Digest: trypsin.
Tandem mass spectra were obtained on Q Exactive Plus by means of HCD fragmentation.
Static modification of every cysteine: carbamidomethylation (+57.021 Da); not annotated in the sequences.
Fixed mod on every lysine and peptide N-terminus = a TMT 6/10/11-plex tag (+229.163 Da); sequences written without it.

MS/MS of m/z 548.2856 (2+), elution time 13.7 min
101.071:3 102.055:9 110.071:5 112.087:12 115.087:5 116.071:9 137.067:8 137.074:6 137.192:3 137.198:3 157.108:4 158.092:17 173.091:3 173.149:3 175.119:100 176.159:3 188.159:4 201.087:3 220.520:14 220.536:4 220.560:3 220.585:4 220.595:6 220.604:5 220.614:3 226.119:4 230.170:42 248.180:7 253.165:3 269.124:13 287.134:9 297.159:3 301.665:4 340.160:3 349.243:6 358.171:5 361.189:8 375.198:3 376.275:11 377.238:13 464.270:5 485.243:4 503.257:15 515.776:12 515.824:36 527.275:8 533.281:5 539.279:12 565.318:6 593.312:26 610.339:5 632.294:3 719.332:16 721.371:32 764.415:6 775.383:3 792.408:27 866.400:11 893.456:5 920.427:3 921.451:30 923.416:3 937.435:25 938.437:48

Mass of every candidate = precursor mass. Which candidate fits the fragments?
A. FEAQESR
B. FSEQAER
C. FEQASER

B

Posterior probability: 0.99
Peak identities:
* 101.07 = imm Q
* 102.06 = imm E
* 112.09 = imm R-NH3
* 157.11 = y1-H2O+
* 158.09 = y1-NH3+
* 173.09 = int. AE-CO
* 175.12 = y1+
* 201.09 = int. AE
* 230.17 = cleaved tag
* 287.13 = y2-NH3+
* 349.24 = a1+
* 358.17 = y3-NH3+
* 375.20 = y3+
* 377.24 = b1+
* 464.27 = b2+
* 485.24 = y4-H2O+
* 503.26 = y4+
* 539.28 = precursor-H2O++
* 565.32 = a3+
* 593.31 = b3+
* 632.29 = y5+
* 719.33 = y6+
* 721.37 = b4+
* 764.42 = a5+
* 775.38 = b5-NH3+
* 792.41 = b5+
* 893.46 = a6+
* 921.45 = b6+